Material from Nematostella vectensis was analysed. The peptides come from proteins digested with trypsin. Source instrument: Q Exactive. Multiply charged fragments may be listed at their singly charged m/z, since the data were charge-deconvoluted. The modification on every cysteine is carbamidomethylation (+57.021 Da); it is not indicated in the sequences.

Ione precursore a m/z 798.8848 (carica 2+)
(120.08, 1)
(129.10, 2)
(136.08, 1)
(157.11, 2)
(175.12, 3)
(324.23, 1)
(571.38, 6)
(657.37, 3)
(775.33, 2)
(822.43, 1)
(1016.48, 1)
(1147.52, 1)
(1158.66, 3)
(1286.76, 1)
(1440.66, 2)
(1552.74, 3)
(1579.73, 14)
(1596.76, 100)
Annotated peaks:
mz,ion
175.12,y(1)
822.43,y(6)
1440.66,y(11)
775.33,b(6)
1016.48,b(8)
1147.52,b(9)
157.11,y(1)-H2O
1596.76,precursor
120.08,imm F
Interpretation: RQTMEEIQMFQR (90%)
Modifications: none | Chemical formula: C66H109N21O21S2 | Cleavages seen: 5 of 11 | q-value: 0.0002 | Protein: Uncharacterized protein (NEMVEDRAFT_v1g243880, A7SA31) | Precursor neutral mass: 1595.755 Da | Residues the ladder does not order: Q2-E6, I7-Q8, F10-Q11